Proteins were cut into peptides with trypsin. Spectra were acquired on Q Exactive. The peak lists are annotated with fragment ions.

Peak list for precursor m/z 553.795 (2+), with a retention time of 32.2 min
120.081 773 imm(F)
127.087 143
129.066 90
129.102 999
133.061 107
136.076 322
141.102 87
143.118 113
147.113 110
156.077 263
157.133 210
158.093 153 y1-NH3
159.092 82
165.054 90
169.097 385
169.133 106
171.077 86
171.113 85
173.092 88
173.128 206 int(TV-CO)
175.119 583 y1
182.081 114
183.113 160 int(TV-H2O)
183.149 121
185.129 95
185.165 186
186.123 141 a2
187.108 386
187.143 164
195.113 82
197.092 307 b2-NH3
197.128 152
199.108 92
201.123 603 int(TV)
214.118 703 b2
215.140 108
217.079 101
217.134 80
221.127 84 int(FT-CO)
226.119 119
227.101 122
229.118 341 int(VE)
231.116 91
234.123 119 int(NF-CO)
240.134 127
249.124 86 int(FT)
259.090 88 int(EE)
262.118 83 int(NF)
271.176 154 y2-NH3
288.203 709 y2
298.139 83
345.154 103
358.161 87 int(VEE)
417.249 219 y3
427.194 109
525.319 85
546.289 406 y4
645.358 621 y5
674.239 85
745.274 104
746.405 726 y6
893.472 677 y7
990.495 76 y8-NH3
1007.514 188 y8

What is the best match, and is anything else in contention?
{"VNFTVEEIR": "99%"}

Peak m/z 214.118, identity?
Assignment for m/z 214.118: b2, i.e. the first 2 residues (VN), charge 1+.

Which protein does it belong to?
Elongation factor 2 (AA0117_g10212, A0A177DKK1, Alternaria alternata), residues 2 to 10 (other genes whose proteins hold it: 1).

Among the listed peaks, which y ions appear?
y1, y2, y3, y4, y5, y6, y7 and y8.